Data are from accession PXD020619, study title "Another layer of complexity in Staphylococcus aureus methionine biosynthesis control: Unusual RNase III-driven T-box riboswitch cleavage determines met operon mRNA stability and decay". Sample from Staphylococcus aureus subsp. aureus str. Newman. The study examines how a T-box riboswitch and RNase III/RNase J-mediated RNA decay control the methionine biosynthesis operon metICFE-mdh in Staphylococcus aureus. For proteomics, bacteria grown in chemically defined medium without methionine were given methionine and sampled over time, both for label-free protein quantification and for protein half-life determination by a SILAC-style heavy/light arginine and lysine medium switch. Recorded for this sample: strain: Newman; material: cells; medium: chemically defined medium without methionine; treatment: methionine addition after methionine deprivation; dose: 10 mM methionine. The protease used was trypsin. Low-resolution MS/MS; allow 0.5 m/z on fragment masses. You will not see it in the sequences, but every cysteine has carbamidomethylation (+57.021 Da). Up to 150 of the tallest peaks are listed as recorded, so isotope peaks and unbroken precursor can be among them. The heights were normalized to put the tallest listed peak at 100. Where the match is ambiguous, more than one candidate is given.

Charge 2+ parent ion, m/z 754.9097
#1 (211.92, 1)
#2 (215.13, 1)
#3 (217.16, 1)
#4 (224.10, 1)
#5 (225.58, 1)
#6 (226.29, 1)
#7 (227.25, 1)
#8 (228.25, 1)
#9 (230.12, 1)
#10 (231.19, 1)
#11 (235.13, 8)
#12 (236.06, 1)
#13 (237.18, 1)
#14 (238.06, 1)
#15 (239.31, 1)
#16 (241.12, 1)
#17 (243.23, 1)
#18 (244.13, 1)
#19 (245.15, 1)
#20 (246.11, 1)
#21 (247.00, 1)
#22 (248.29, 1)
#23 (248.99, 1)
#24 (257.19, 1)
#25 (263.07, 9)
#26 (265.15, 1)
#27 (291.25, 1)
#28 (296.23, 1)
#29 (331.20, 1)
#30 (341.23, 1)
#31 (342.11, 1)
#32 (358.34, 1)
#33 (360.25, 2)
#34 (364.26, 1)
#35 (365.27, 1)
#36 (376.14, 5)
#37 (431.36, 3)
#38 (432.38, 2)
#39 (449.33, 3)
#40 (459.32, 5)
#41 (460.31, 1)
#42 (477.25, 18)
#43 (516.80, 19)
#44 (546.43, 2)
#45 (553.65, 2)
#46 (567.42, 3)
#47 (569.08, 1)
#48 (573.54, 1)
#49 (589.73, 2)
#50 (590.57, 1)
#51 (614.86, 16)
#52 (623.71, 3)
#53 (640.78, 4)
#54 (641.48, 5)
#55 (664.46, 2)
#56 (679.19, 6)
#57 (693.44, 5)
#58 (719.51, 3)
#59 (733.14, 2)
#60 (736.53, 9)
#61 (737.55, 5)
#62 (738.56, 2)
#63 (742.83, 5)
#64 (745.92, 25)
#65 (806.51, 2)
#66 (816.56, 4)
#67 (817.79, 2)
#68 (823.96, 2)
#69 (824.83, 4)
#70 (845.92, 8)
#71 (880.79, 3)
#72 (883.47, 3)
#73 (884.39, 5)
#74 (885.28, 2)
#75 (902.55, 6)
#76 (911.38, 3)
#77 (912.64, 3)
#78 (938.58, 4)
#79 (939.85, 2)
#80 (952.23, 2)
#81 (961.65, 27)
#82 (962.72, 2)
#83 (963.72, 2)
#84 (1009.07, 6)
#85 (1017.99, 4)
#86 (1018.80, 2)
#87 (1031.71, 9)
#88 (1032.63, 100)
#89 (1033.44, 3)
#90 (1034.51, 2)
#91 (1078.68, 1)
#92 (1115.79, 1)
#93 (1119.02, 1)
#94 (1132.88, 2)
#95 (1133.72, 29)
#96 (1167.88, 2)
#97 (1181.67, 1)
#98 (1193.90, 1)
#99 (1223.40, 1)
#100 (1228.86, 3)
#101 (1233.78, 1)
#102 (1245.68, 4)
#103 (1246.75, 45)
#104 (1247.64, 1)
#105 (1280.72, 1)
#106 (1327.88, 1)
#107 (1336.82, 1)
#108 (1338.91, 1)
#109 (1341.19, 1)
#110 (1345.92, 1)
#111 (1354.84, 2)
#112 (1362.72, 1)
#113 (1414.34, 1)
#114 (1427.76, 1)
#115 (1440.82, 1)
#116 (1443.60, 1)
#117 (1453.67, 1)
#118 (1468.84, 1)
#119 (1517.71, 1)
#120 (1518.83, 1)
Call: YVLTPEIFDYLK[Label:13C(6)15N(2)] [99%]
PTMs: a heavy SILAC label on K12; Calculated mass: 1507.8054 Da; Precursor error: -0.4 ppm; Share of listed intensity explained: 61%; Cleavages seen: 5 of 11; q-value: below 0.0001; Protein: UTP--glucose-1-phosphate uridylyltransferase (gtaB, Q99RD4); Organism: Staphylococcus aureus; Order not fixed by the main ion series: Y1-V2, P5-I7, F8-D9, Y10-K12
Ion assignments: y_3 at 431.36 | y_5 at 693.44 | y_8 at 1032.63 | y_8 2+ at 516.80 | y_9 at 1133.72 | y_9 2+ at 567.42 | y_10 at 1246.75 | b_2 at 263.07 | b_3 at 376.14 | b_4 at 477.25 | b_7 at 816.56 | y_10-H2O at 1228.86 | y_10-H2O 2+ at 614.86 | b_4-H2O at 459.32 | a_2 at 235.13 | a_4 at 449.33 | p-H2O 2+ at 745.92 | b_4-H2O iso1 at 460.31 | y_8 iso1 at 1033.44 | y_10 iso1 at 1247.64